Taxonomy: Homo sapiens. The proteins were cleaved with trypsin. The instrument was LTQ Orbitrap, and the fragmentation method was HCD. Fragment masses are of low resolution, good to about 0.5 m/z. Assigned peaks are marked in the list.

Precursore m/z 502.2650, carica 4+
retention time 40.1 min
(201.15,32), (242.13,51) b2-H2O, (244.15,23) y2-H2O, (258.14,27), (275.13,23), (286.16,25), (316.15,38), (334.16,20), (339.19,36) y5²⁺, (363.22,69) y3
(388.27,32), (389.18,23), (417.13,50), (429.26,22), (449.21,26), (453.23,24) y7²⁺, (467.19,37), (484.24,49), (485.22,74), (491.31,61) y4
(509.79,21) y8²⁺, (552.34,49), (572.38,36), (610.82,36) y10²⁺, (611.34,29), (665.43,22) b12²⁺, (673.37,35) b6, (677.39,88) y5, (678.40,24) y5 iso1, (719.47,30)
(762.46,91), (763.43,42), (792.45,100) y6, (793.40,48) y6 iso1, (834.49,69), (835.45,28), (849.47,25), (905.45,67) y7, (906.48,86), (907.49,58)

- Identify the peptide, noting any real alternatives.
  MQEKGVISDILDWKTSR
Confidence: near certain
Alternative assignments: nothing close

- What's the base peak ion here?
  The annotation at m/z 792.45 is y6, which stands for the last 6 residues (DWKTSR), charge 1+.

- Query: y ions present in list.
  y3, y4, y5, y6, y7, y8 and y10.